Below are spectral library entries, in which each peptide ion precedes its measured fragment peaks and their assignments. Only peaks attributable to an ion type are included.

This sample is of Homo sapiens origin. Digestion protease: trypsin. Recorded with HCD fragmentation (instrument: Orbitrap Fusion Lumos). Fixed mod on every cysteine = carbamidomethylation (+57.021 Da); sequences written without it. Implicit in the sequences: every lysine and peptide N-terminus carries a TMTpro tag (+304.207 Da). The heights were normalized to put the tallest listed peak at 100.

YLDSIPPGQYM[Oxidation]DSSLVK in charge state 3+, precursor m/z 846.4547
136.076 <4> imm. Y
283.140 <6> internal-PGQ
305.214 <6> intact tag
380.193 <22> internal-PPGQ
440.283 <4> a1
451.320 <61> y1
468.278 <16> b1
543.256 <9> internal-PPGQY
550.388 <52> y2
581.362 <11> b2
663.473 <15> y3
690.292 <5> internal-PPGQYM[Oxidation]
696.389 <35> b3
740.901 <5> y11-CH4SO(2+)
750.504 <16> y4
755.426 <6> a4
765.410 <22> b4-H2O
772.901 <7> y11(2+)
783.421 <88> b4
789.428 <46> y12-CH4SO(2+)
812.423 <5> y12-H2O(2+)
821.427 <54> y12(2+)
825.125 <14> precursor-CH4SO(3+)
837.536 <15> y5
868.510 <40> a5
878.494 <37> b5-H2O
896.505 <100> b5
952.564 <15> y6
1035.600 <7> y7-CH4SO
1099.598 <4> y7
1198.663 <6> y8-CH4SO
1262.663 <4> y8
1480.797 <4> y11-CH4SO
Estimated probability: 99%